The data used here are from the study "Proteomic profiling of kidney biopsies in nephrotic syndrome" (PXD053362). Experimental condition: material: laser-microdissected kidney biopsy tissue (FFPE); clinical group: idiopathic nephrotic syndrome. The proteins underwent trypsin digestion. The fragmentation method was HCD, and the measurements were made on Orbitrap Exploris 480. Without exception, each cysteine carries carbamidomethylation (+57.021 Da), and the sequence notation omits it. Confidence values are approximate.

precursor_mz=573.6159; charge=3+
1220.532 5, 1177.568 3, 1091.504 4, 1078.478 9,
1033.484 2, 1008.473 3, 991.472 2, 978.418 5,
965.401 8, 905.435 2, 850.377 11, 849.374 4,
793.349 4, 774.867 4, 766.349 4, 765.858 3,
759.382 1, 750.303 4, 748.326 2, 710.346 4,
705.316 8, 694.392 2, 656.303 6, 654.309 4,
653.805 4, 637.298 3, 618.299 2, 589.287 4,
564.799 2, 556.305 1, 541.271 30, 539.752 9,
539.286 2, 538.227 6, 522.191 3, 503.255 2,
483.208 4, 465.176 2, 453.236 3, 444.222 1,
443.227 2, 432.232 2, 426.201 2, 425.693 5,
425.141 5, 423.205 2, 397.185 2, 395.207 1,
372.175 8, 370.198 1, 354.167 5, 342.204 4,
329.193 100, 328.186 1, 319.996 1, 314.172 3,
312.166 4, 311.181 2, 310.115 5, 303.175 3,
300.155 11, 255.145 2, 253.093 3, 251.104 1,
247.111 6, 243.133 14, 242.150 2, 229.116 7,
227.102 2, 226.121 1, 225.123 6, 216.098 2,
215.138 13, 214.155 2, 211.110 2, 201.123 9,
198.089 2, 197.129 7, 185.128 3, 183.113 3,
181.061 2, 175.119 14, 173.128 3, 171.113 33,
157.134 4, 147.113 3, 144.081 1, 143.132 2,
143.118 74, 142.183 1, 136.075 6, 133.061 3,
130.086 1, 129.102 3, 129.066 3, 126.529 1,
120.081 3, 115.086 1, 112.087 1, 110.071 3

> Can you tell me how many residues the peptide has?
Number of residues: 16.

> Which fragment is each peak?
110.07: imm H, 112.09: imm R-NH3, 143.12: a2, 171.11: b2, 175.12: y1, 201.12: int VE-CO, 215.14: int EL-CO, 225.12: int EL-H2O, 229.12: int VE, 243.13: int EL, 253.09: int HD, 300.16: b3, 310.12: int DGH, 311.18: y3-H2O, 312.17: y3-NH3, 328.19: int VLD, 329.19: y3, 342.20: int VEL, 354.17: int ELE-H2O, 372.18: int ELE, 397.19: y7(2+), 425.14: int DGHD, 425.69: y8(2+), 444.22: y4, 465.18: int HDPD, 483.21: y9(2+), 539.75: y10(2+), 541.27: y5, 589.29: y11(2+), 653.81: y12(2+), 654.31: y12(2+) 13C, 656.30: y6, 710.35: y13(2+), 765.86: y14-H2O(2+), 766.35: y14-NH3(2+), 774.87: y14(2+), 793.35: y7, 850.38: y8, 965.40: y9, 1078.48: y10, 1177.57: y11

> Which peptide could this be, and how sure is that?
AVELEVLDGHDPDPGR 0.99

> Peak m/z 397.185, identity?
The peak at m/z 397.185 comes from y7(2+), that is, the last 7 residues (HDPDPGR), charge 2+.

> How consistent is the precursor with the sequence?
Theoretical m/z 573.6163; mass error -0.7 ppm.

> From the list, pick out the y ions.
y1, y3, y4, y5, y6, y7, y8, y9, y10, y11, y12, y13 and y14.